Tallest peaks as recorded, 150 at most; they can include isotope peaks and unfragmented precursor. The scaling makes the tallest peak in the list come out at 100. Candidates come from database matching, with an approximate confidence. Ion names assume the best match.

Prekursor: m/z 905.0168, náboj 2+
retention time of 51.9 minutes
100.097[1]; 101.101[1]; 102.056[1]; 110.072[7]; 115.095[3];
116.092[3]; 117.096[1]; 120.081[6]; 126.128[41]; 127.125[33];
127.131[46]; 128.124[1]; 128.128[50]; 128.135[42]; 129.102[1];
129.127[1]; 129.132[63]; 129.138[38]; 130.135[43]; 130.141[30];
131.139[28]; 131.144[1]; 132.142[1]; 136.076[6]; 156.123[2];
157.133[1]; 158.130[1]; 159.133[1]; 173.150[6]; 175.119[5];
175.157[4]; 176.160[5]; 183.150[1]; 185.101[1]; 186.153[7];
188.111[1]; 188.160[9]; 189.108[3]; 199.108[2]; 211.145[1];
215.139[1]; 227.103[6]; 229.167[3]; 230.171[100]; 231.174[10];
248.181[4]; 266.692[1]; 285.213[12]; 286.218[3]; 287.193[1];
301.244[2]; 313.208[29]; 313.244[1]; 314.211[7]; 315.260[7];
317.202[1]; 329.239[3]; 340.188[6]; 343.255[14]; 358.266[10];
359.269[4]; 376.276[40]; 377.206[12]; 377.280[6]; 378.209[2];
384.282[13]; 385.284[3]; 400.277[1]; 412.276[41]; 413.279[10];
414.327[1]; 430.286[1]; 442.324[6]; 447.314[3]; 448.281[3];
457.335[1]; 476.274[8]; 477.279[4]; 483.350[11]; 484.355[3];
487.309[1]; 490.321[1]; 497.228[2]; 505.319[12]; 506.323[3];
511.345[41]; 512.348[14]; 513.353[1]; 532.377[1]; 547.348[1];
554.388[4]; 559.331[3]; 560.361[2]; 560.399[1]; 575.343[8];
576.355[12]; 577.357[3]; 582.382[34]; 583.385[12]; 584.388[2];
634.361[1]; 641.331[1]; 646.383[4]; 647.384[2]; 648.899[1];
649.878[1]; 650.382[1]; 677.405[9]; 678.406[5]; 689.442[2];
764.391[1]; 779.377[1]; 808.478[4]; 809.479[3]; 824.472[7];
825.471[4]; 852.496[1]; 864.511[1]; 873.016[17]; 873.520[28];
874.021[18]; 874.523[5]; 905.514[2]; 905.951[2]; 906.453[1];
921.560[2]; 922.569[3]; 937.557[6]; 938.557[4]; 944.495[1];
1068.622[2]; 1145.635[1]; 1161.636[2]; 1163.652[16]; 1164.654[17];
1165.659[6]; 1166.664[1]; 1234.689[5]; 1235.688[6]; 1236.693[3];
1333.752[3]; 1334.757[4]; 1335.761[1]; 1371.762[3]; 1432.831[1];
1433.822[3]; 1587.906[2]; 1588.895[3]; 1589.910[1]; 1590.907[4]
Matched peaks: 102.06 immonium E, 120.08 immonium F, 126.13 reporter ion, 127.13 reporter ion, 127.13 reporter ion, 128.12 reporter ion, 128.13 reporter ion, 128.14 reporter ion, 129.13 reporter ion, 129.13 reporter ion, 129.14 reporter ion, 130.14 reporter ion, 130.14 reporter ion, 131.14 reporter ion, 131.14 reporter ion, 132.14 reporter ion 13C, 230.17 tag ion, 231.17 tag ion 13C, 340.19 internal PEL, 358.27 y1-H2O, 359.27 y1-H2O 13C, 376.28 y1, 377.21 b1, 377.28 y1 13C, 378.21 b1 13C, 412.28 b2-CH4SO, 413.28 b2-CH4SO 13C, 448.28 a2, 476.27 b2, 477.28 b2 13C, 487.31 y2-H2O, 505.32 y2, 506.32 y2 13C, 511.35 b3-CH4SO, 512.35 b3-CH4SO 13C, 513.35 b3-CH4SO 13C2, 547.35 a3, 559.33 y3-NH3, 575.34 b3, 576.36 y3, 577.36 y3 13C, 582.38 b4-CH4SO, 583.39 b4-CH4SO 13C, 584.39 b4-CH4SO 13C2, 646.38 b4, 647.38 b4 13C, 677.41 y4, 678.41 y4 13C, 808.48 b6-CH4SO, 809.48 b6-CH4SO 13C, 824.47 y5, 825.47 y5 13C, 873.02 precursor-CH4SO++, 873.52 precursor-CH4SO++ 13C, 874.02 precursor-CH4SO++ 13C2, 874.52 precursor-CH4SO++ 13C3, 921.56 b7-CH4SO, 922.57 b7-CH4SO 13C, 937.56 y6, 938.56 y6 13C, 1145.64 y8-H2O, 1163.65 y8, 1164.65 y8 13C, 1165.66 y8 13C2, 1166.66 y8 13C3, 1234.69 y9, 1235.69 y9 13C, 1236.69 y9 13C2, 1333.75 y10, 1334.76 y10 13C, 1335.76 y10 13C2, 1432.83 y11
Best candidate: (+229.16)-M(+15.99)VVAPELFTAEK(+229.16) - secure, 99%
PTMs: a TMT 6/10/11-plex tag on the N-terminus, oxidation on M1 and a TMT 6/10/11-plex tag on K12; Formula: C77[13C]8H139N15[15N]2O23S; Calculated mass: 1808.0160 Da; Intensity explained: 80%; Measured neutral mass: 1808.019 Da

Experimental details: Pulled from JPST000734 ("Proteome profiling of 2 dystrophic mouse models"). The biological source of the sample is Mus musculus. Sample conditions: strain: C57BL/6 background; material: tibialis anterior muscle; health: mixed: healthy and Duchenne muscular dystrophy models; time: 16 weeks of age; multiplexed genotypes: wild type, mdx, mdx52 (3 mice each); fraction: IEF fraction 56. The proteins underwent trypsin digestion. The instrument in this experiment was Q Exactive; ions were fragmented by HCD.